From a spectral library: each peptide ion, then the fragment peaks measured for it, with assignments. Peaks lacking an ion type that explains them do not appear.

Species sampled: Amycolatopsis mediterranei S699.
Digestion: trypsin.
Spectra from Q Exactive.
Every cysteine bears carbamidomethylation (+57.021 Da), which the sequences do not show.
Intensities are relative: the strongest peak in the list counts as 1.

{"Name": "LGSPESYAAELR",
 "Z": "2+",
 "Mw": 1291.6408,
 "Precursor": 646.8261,
 "ions": [[171.113,0.286,"b2"],[175.118,0.249,"y1"],[199.107,0.313,"int. PE-CO"],[227.102,0.296,"int. PE"],[251.101,0.114,"int. SY"],[288.201,0.303,"y2"],[488.282,0.275,"y4"],[509.256,0.327,"y9-H2O++"],[518.255,0.774,"y9++"],[553.272,0.089,"b6-H2O"],[559.321,0.479,"y5"],[722.378,0.294,"y6"],[809.415,1.000,"y7"],[938.458,0.470,"y8"],[1017.501,0.098,"y9-H2O"],[1035.499,0.575,"y9"],[1179.560,0.148,"y11"]]}
Est. probability: 99%

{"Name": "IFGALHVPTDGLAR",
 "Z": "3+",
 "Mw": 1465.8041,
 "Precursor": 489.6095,
 "ions": [[110.071,0.243,"immonium H"],[120.081,0.424,"immonium F"],[175.118,0.090,"y1"],[209.140,0.043,"int. HV-CO"],[233.165,0.333,"a2"],[237.134,0.112,"int. HV"],[251.151,0.025,"int. LH"],[276.134,0.082,"int. FGA"],[322.188,0.029,"int. ALH"],[350.218,0.025,"int. LHV"],[365.196,0.078,"y7++"],[379.208,0.238,"int. GALH"],[416.261,0.260,"y4"],[483.262,0.035,"y9++"],[526.275,0.140,"b10++"],[603.835,0.039,"y12++"],[677.357,0.041,"y13++"],[729.388,1.000,"y7"],[828.461,0.226,"y8"],[965.502,0.097,"y9"]]}
Est. probability: 99%

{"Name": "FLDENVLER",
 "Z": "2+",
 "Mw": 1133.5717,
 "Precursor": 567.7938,
 "ions": [[86.097,0.628,"immonium L/I"],[120.081,0.848,"immonium F"],[158.092,0.104,"y1-NH3"],[175.119,0.150,"y1"],[185.165,0.387,"int. VL-CO"],[213.159,0.159,"int. VL"],[233.164,0.715,"a2"],[244.093,0.028,"int. EN"],[245.077,0.028,"int. DE"],[261.159,0.159,"b2"],[304.160,0.035,"y2"],[376.188,0.043,"b3"],[417.245,0.129,"y3"],[516.312,0.060,"y4"],[630.355,0.172,"y5"],[741.390,0.042,"y6-H2O"],[759.399,0.216,"y6"],[857.395,0.034,"y7-NH3"],[874.426,1.000,"y7"],[987.507,0.148,"y8"]]}
Est. probability: 99%

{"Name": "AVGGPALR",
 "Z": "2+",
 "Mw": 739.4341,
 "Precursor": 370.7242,
 "ions": [[70.066,0.079,"immonium P"],[72.081,0.559,"immonium V"],[86.097,0.126,"immonium L/I"],[143.118,0.977,"a2"],[171.112,0.259,"b2"],[175.119,0.119,"y1"],[228.650,0.064,"y4++"],[283.140,0.028,"int. GGPA"],[456.289,0.077,"y4"],[513.314,0.062,"y5"],[570.335,1.000,"y6"]]}
Est. probability: 90%

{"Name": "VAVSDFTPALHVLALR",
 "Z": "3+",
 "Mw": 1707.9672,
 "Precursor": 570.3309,
 "ions": [[120.081,0.327,"immonium F"],[143.117,0.548,"a2"],[159.113,0.057,"int. VS-CO"],[169.097,0.065,"int. PA"],[171.113,0.694,"b2"],[175.118,0.076,"y1"],[187.108,0.050,"int. VS"],[221.127,0.049,"int. FT-CO"],[249.123,0.061,"int. FT"],[284.123,0.055,"int. VSD-H2O"],[302.134,0.085,"int. VSD"],[350.134,0.138,"int. SDF"],[364.150,0.057,"int. DFT"],[472.323,0.175,"y4"],[495.315,0.552,"y9++"],[545.834,0.080,"y10++"],[708.450,0.318,"y6"],[720.401,0.162,"y13++"],[821.538,0.068,"y7"],[892.563,0.067,"y8"],[989.624,1.000,"y9"],[1090.664,0.171,"y10"]]}
Est. probability: 99%